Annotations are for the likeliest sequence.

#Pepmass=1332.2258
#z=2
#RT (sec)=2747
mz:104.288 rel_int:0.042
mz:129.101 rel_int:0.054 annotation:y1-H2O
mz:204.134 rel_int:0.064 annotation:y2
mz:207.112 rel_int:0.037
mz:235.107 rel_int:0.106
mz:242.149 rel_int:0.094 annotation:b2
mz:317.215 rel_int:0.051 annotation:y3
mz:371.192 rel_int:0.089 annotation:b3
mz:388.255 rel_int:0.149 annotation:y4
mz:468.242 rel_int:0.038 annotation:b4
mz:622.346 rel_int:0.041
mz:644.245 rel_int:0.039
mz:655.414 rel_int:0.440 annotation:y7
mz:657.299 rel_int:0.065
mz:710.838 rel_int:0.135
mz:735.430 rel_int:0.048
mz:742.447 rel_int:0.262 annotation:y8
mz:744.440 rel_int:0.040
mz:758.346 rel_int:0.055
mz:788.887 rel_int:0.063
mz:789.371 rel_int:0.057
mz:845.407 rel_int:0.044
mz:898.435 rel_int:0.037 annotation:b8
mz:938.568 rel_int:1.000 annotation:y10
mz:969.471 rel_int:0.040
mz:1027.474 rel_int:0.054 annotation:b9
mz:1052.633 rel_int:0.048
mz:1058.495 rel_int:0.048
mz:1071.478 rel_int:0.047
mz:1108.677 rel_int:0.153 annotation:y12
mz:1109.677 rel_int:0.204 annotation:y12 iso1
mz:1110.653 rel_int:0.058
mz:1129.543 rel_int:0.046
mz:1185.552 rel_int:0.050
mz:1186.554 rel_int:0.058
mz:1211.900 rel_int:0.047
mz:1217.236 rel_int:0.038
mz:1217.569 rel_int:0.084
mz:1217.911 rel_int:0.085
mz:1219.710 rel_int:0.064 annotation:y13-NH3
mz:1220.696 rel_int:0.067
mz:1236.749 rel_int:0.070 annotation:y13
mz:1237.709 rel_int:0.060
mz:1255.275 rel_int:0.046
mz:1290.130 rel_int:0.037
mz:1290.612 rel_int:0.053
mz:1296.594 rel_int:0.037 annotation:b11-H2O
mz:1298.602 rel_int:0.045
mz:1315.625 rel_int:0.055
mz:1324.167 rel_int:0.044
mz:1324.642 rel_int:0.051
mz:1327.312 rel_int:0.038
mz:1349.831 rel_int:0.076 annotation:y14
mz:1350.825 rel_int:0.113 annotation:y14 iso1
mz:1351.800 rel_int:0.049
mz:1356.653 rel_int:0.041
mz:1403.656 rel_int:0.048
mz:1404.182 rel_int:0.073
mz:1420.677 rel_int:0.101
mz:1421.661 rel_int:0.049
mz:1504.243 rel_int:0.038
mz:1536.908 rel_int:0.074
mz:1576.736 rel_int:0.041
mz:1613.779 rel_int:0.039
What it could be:
- IQEPISTEETWLQGIPVSPGIALGK	0.99
Modifications: none
Formula: C121H195N29O38
Mass error: +5.7 ppm
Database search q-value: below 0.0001
Protein: Phosphoenolpyruvate-protein phosphotransferase (Amuc_1756, B2UML8)
Residues: 2-26
Species: Akkermansia muciniphila
Observed mass: 2662.437 Da

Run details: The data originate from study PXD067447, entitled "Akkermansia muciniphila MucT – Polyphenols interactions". Species of origin: Akkermansia muciniphila ATCC BAA-835. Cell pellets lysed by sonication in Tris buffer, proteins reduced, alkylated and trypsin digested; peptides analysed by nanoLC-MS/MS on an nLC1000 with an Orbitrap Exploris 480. Recorded for this sample: strain: MucT (ATCC BAA-835); material: cells; medium: basal medium; treatment: vehicle control; time: 12 h. Enzyme used for proteolysis: trypsin. Instrument and fragmentation method: Orbitrap Exploris 480, HCD.